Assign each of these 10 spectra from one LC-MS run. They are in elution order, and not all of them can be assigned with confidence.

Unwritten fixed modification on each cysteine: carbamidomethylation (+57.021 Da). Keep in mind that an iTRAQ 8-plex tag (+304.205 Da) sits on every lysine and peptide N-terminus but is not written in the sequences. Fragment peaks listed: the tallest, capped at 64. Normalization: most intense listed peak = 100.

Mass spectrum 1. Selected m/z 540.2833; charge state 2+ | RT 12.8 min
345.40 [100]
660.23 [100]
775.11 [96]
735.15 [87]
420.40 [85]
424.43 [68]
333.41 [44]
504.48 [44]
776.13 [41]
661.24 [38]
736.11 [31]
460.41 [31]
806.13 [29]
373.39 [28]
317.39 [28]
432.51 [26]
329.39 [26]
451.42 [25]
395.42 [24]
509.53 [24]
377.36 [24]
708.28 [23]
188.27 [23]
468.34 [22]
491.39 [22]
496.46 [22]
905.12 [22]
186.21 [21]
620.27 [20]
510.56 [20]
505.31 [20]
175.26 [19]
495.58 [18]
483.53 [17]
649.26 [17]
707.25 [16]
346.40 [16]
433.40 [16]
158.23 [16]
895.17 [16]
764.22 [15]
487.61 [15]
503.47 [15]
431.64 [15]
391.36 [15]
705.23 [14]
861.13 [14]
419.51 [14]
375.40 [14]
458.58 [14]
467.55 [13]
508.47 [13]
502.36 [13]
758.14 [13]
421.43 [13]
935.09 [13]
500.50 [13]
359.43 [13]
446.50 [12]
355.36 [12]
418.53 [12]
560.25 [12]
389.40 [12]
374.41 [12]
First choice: DAEDAVR
How sure: fair
Fragment annotation:
| m/z | ion |
|---|---|
| 345.40 | y3 |
| 660.23 | y6 |
| 420.40 | b1 |
| 661.24 | y6+i |
| 460.41 | y4 |
| 491.39 | b2 |
| 620.27 | b3 |
| 175.26 | y1 |
| 158.23 | y1-NH3 |
| 421.43 | b1+i |

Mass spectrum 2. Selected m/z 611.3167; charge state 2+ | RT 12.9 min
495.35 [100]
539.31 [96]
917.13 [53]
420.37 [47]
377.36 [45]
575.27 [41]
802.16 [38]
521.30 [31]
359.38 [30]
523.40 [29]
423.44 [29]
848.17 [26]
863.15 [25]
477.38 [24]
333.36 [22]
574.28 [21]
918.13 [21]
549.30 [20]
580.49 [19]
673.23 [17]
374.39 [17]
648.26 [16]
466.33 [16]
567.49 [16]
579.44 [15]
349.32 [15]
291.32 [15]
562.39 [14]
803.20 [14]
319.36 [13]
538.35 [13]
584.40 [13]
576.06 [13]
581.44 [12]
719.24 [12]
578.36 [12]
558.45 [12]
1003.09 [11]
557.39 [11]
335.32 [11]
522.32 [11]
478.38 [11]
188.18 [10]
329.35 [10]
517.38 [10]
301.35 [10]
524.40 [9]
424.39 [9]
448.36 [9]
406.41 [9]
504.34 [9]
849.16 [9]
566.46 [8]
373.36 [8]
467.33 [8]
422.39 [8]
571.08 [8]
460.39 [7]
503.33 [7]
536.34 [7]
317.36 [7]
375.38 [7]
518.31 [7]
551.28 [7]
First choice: DEVAEAQR
How sure: tentative
Fragment annotation:
| m/z | ion |
|---|---|
| 420.37 | b1 |
| 802.16 | y7 |
| 521.30 | a2 |
| 574.28 | y5 |
| 549.30 | b2 |
| 673.23 | y6 |
| 374.39 | y3 |
| 648.26 | b3 |
| 803.20 | y7+i |
| 719.24 | b4 |
| 503.33 | y4 |

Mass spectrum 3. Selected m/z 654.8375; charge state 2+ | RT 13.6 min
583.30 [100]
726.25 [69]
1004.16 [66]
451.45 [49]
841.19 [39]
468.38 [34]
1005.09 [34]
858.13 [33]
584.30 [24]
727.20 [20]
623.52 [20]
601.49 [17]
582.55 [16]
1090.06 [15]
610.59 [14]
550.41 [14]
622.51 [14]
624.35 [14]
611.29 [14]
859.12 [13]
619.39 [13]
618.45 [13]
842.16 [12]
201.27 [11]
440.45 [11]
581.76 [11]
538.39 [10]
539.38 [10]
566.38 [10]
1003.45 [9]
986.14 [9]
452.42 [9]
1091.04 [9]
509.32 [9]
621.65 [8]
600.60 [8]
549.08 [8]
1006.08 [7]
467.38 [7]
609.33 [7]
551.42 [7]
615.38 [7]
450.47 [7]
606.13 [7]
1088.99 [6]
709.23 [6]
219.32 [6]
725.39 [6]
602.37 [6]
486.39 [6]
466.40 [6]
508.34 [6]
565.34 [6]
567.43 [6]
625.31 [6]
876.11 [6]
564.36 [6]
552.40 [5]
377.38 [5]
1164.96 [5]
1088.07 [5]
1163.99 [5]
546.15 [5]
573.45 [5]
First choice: no peptide assigned

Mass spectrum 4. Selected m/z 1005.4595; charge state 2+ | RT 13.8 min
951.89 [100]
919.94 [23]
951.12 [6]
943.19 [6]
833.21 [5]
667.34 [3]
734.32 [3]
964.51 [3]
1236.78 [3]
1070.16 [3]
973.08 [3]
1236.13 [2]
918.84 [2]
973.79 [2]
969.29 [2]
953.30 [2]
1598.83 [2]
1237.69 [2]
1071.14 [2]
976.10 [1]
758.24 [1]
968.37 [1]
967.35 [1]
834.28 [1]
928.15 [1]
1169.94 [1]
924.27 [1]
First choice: no reliable match

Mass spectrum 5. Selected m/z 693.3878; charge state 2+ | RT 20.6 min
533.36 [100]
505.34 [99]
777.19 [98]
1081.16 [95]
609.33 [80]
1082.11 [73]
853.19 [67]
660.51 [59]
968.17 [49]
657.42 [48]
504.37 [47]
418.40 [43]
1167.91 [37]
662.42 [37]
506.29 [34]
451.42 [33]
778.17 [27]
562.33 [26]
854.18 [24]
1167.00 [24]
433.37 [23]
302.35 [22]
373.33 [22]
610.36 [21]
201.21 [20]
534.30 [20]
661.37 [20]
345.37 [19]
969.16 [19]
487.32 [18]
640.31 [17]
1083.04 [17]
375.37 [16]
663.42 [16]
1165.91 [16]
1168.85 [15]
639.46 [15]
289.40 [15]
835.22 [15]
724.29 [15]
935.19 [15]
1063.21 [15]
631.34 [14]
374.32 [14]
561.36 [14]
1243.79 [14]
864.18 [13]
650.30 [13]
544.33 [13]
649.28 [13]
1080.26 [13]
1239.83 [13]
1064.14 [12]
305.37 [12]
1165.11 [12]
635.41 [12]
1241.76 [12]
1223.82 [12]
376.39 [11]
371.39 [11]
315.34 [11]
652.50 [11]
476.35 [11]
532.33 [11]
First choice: LDEDSAK
How sure: good
Order not shown by the fragments: S5-A6
Fragment annotation:
| m/z | ion |
|---|---|
| 533.36 | b2 |
| 505.34 | a2 |
| 777.19 | b4 |
| 609.33 | y3 |
| 853.19 | y5 |
| 968.17 | y6 |
| 504.37 | y2-H2O |
| 418.40 | b1 |
| 662.42 | b3 |
| 451.42 | y1 |
| 778.17 | b4+i |
| 854.18 | y5+i |
| 433.37 | y1-H2O |
| 610.36 | y3+i |
| 534.30 | b2+i |
| 969.16 | y6+i |
| 663.42 | b3+i |
| 724.29 | y4 |

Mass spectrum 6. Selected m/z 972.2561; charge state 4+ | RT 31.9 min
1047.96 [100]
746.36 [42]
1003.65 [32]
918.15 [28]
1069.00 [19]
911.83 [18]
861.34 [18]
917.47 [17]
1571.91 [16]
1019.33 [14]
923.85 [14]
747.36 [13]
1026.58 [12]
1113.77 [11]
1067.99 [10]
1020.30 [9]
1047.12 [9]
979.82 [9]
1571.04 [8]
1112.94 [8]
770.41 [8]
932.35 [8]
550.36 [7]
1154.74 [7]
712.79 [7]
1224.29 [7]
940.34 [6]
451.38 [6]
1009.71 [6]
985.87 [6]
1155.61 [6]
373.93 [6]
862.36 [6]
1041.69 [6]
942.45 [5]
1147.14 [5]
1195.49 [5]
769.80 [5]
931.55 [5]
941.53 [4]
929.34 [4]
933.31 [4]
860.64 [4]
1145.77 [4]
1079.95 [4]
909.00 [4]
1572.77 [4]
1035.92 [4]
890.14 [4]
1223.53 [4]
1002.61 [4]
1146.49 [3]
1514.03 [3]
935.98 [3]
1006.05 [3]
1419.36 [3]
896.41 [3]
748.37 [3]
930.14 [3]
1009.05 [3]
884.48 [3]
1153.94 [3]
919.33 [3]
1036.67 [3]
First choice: EKEEETKM[+15.9949]SNGDGSESTVSADPVVK
How sure: good
Protein match: WASH complex subunit 4 (Washc4, D4A7I6)
Order not shown by the fragments: E1-N10, G11-D12, G13-V18, P22-V23, V24-K25
Fragment annotation:
| m/z | ion |
|---|---|
| 1047.96 | b21(3+) |
| 746.36 | y4 |
| 861.34 | y5 |
| 917.47 | b17-H2O(3+) |
| 1019.33 | y7 |
| 747.36 | y4+i |
| 1067.99 | b10(2+) |
| 1020.30 | y7+i |
| 1571.04 | b21(2+) |
| 932.35 | y6 |
| 550.36 | y2 |
| 862.36 | y5+i |
| 1153.94 | b12(2+) |

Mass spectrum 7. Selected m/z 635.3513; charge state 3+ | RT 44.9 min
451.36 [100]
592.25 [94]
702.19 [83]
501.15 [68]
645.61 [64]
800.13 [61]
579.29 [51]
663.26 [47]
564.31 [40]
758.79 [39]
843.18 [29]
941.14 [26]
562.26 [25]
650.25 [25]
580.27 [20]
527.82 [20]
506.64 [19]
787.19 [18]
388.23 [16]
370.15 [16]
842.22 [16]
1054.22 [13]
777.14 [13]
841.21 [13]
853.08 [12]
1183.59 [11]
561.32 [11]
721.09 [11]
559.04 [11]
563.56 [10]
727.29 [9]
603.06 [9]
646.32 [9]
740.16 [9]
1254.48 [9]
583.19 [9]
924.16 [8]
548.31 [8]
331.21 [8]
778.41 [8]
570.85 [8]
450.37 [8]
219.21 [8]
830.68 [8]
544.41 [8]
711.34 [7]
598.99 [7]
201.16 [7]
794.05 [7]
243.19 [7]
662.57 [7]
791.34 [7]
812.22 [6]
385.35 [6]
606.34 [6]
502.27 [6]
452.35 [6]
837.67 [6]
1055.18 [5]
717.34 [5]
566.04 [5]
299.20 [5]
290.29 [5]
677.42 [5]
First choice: EGDDGNKEK
How sure: fair
Fragment annotation:
| m/z | ion |
|---|---|
| 451.36 | y1 |
| 592.25 | y5(2+) |
| 663.26 | b7(2+) |
| 564.31 | y4(2+) |
| 562.26 | y2-H2O |
| 650.25 | y6(2+) |
| 1183.59 | y5 |
| 721.09 | b4 |
| 778.41 | b5 |
| 606.34 | b3 |
| 452.35 | y1+i |

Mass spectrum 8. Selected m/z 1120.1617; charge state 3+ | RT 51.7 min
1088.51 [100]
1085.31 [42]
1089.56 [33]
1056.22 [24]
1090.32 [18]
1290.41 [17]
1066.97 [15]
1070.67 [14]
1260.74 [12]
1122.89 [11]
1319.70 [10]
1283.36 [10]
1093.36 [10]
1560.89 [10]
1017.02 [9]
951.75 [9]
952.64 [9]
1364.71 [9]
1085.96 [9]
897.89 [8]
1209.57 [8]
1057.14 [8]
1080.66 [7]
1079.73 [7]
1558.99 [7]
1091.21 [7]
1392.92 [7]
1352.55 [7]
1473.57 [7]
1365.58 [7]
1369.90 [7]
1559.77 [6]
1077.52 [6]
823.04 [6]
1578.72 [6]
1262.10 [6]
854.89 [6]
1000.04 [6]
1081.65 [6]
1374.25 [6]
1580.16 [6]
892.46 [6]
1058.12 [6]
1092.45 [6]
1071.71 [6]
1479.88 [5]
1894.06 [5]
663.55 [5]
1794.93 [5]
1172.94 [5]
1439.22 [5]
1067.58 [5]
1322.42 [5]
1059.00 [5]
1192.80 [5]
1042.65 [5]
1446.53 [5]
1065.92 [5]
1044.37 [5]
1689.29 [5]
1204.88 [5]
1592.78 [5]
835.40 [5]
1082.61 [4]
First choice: no confident match

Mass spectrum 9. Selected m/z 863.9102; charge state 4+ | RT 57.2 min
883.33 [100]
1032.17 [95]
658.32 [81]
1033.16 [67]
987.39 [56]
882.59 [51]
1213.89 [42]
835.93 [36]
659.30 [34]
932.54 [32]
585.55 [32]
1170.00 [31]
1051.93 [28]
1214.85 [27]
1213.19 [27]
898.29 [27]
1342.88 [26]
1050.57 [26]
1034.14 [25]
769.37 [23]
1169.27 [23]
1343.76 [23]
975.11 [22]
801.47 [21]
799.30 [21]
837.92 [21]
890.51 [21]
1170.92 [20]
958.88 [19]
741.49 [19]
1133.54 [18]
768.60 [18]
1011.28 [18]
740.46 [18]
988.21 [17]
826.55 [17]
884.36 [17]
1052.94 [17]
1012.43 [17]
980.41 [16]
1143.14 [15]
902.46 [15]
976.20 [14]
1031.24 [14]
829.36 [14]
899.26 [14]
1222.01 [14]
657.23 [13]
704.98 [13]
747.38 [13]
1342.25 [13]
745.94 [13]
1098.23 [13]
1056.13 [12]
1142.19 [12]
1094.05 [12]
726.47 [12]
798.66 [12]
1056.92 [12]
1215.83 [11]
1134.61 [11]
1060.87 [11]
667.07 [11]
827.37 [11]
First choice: no peptide assigned

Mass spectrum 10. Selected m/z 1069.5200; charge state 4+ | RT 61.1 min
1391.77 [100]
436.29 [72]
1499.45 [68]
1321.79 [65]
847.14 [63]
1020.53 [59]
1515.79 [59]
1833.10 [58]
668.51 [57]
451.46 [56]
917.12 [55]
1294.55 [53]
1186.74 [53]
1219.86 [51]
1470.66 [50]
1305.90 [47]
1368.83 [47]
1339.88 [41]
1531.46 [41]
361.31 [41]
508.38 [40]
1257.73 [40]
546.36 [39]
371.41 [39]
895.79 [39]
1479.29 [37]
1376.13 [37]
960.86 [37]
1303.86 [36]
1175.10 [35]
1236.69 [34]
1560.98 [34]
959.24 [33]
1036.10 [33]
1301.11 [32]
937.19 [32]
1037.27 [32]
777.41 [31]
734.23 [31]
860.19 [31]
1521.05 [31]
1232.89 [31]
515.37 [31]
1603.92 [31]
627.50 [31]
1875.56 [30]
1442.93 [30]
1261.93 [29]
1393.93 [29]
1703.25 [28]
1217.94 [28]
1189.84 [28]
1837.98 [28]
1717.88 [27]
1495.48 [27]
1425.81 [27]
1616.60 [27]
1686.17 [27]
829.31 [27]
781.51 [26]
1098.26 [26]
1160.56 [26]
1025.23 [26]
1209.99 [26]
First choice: none found

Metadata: Source organism: Rattus rattus. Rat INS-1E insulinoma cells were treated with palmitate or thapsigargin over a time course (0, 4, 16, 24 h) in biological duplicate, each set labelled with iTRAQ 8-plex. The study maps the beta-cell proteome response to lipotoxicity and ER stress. Experimental condition: material: INS-1E insulinoma cells; strain: INS-1E. For digestion, trypsin was used. Instrument: LTQ Orbitrap Velos, CID. Expect fragment mass errors of up to 0.5 m/z.